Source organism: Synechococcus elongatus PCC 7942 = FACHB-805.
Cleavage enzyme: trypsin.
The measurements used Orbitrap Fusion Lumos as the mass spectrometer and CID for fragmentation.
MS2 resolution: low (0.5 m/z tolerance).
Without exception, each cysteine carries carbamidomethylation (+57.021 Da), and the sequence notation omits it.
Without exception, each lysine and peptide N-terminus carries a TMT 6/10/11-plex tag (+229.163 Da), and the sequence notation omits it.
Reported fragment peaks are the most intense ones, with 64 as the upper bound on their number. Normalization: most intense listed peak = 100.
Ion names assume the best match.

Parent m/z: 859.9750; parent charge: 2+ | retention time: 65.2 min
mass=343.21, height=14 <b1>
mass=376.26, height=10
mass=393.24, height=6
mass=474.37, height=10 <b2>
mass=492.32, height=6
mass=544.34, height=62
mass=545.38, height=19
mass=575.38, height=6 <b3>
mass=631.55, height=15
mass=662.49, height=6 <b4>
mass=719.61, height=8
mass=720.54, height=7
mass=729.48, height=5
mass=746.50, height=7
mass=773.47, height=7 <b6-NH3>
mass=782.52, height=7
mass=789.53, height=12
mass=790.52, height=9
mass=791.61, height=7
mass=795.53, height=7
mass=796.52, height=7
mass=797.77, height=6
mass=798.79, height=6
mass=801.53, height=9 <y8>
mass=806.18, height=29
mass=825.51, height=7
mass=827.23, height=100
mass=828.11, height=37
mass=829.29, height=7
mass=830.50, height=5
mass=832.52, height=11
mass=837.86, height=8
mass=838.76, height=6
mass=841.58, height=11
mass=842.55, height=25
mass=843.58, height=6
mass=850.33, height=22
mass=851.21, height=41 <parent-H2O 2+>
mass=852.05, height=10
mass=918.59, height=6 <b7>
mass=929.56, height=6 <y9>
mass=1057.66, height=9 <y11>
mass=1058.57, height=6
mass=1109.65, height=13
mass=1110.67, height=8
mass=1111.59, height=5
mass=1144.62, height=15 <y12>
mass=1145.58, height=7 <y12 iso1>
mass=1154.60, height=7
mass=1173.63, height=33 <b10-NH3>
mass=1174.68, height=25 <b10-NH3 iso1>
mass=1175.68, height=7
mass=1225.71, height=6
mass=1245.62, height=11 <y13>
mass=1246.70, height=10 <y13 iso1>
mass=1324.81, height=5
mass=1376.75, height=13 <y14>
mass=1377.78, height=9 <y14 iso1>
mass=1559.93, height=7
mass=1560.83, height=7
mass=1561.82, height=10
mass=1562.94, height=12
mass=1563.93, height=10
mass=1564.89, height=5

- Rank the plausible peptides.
  * LMTSGAQGTNAAVIR, firm